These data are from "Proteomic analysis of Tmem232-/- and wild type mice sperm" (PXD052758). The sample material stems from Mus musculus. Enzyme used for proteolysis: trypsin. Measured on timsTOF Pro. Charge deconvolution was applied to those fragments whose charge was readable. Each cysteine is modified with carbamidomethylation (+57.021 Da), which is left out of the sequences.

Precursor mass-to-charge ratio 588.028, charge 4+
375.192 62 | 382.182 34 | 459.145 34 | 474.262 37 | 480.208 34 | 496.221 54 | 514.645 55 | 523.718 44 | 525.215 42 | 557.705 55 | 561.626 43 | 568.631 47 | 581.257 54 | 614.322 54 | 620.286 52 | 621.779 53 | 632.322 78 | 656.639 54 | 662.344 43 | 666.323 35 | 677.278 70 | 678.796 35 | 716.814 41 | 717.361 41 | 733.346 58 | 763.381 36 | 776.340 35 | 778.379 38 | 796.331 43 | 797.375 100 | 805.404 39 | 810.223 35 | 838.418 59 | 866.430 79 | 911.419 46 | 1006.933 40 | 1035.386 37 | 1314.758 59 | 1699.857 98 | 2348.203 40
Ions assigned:
496.221 y4-NH3
614.322 b6-H2O
621.779 y10++
632.322 b6
733.346 y12-H2O++
797.375 y6
866.430 b8
911.419 y7
Match: RVGTMSYALQAEMNHFHSNR
Confidence in the match: high, 90%
Modified residues: none; Elemental formula: C99H153N33O30S2; Calculated mass: 2348.0903 Da; Explained intensity: 26%; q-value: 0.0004; Protein match: Sorting nexin-9 (Snx9, Q91VH2); Taxon: Mus musculus; Precursor neutral mass: 2348.083 Da; Order not fixed by the main ion series: R1-S6, Y7-A8, L9-Q10, A11-M13, H15-R20